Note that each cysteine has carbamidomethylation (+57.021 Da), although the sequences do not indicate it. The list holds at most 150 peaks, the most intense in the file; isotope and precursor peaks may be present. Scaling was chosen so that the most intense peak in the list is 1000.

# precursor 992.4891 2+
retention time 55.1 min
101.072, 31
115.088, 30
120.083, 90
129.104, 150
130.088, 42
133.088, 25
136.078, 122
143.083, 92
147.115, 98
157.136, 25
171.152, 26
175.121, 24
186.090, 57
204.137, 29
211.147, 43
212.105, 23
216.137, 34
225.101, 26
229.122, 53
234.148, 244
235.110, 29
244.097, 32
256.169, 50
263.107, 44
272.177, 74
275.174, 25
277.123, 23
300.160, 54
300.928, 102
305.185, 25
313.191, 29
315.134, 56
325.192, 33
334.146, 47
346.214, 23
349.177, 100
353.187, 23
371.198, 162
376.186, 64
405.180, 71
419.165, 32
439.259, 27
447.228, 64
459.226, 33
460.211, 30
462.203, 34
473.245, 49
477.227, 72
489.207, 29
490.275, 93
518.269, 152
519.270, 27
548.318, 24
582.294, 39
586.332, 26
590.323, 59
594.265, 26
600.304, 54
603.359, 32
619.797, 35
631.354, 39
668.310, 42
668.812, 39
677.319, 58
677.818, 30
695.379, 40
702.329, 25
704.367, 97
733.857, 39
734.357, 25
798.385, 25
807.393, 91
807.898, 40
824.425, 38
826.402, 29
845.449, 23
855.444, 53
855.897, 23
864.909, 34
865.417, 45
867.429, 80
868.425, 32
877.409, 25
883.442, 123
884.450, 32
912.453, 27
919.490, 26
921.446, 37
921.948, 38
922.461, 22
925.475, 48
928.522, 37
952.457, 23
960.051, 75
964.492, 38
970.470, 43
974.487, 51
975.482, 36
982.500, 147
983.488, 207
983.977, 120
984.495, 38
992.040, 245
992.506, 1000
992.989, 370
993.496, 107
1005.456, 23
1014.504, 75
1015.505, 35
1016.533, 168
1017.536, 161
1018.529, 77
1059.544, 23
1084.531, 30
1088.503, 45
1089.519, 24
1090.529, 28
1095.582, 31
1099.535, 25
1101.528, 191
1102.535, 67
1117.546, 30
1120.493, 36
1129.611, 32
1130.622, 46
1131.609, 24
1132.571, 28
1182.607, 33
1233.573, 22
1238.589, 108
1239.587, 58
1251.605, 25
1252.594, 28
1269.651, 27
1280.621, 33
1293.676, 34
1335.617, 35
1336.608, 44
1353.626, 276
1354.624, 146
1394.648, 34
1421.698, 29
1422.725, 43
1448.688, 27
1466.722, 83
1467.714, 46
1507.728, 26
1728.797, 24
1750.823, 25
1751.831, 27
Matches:
1) AALDFLN(deam)HSFYNLQDSK	99%
Modified residues: deamidation on N7; Formula: C90H130N22O29; Calculated monoisotopic mass: 1982.9374 Da; Share of listed intensity explained: 51%; Backbone bonds with an ion: 15 of 16; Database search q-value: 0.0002; Protein: Glucose-6-phosphate isomerase (pgi, A0AAW9K0W1); Observed mass: 1982.964 Da
Peak assignments:
y1 147.115
y2 234.148
y3 349.177
y5 590.323
y6 704.367
y7 867.429
y8 1014.504
y9 1101.528
y10 1238.589
y10^2 619.797
y11 1353.626
y11^2 677.319
y12 1466.722
y12^2 733.857
y13^2 807.393
y14 1728.797
y14^2 864.909
y15^2 921.446
b2 143.083
b3 256.169
b4 371.198
b5 518.269
b6 631.354
b8 883.442
b9 970.470
b10 1117.546
b11 1280.621
b12 1394.648
b13 1507.728
b15 1750.823
y1-H2O 129.104
y1-NH3 130.088
y2-H2O 216.137
y4-H2O 459.226
y4-NH3 460.211
y11-H2O 1335.617
y11-NH3 1336.608
y11-H2O^2 668.310
y12-H2O 1448.688
y13-H2O^2 798.385
y14-H2O^2 855.897
y15-H2O^2 912.453
b4-H2O 353.187
b9-H2O 952.457
b10-H2O 1099.535
a2 115.088
a5 490.275
a6 603.359
a8 855.444
prec-H2O^2 983.488
prec-NH3^2 983.977
HS internal 225.101
LD internal 229.122
SF internal 235.110
QD internal 244.097
DF internal 263.107
ALD internal 300.160
ALDF internal 447.228
imm(Q) 101.072
imm(F) 120.083
imm(Y) 136.078
b5+i 519.270
y11-H2O^2+i 668.812
y11^2+i 677.818
y12^2+i 734.357
y13^2+i 807.898
y14^2+i 865.417
y7+i 868.425
b8+i 884.450
y15^2+i 921.948
y8+i 1015.505
y9+i 1102.535
y10+i 1239.587
y11+i 1354.624
y12+i 1467.714
b15+i 1751.831

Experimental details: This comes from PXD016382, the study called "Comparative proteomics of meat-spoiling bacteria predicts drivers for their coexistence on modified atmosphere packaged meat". Sample conditions: material: bacterial cells; medium: meat simulation medium; time: exponential growth phase. The peptides come from proteins digested with trypsin. Peptides were fragmented with HCD and the spectra were recorded on Q Exactive HF-X.